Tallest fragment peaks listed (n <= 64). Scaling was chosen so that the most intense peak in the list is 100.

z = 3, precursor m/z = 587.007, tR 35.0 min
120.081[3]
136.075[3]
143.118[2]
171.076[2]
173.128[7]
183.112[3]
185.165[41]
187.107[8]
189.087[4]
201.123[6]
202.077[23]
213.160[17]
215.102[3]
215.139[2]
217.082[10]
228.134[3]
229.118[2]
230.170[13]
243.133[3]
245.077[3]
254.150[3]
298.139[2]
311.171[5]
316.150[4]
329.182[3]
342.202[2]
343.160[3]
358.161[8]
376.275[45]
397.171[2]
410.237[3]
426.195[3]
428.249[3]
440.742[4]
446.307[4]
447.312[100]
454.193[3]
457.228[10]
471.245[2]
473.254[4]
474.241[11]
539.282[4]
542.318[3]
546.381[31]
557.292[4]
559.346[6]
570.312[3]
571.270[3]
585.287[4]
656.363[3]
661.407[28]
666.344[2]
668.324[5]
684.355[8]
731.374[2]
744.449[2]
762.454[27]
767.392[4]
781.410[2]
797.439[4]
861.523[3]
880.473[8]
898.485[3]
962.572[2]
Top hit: VIEDLGGLTVTDVAK[TMT6plex] [0.99]
Calculated monoisotopic mass: 1757.9978 Da
Share of listed intensity explained: 79%
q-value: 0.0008
Observed mass: 1757.999 Da
Explained peaks: internal TV-CO = 173.13; internal TV-H2O = 183.11; a2 = 185.17; internal DV-CO = 187.11; internal TD-CO = 189.09; internal TV = 201.12; b2 = 213.16; internal DV = 215.10; internal LT = 215.14; internal TD = 217.08; internal LGG = 228.13; internal DL = 229.12; cleaved tag = 230.17; internal IE = 243.13; internal ED = 245.08; internal VTD-H2O = 298.14; internal VTD = 316.15; internal GGLT = 329.18; b3 = 342.20; internal DLGG = 343.16; internal IED = 358.16; y1 = 376.28; y2 = 447.31; b4 = 457.23; internal IEDL = 471.25; a5 = 542.32; y3 = 546.38; b5 = 570.31; a7 = 656.36; y4 = 661.41; b7-H2O = 666.34; b7 = 684.36; y5-H2O = 744.45; y5 = 762.45; b8 = 797.44; y6 = 861.52; b9-H2O = 880.47; b9 = 898.49; y7 = 962.57

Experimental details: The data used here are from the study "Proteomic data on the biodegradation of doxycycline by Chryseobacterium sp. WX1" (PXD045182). Species sampled: Chryseobacterium sp. P567. Sample details: strain: WX1; material: cells; time: 24 h; medium: doxycycline degradation medium. The enzyme used for digestion was trypsin. Instrument: Orbitrap Exploris 480, HCD.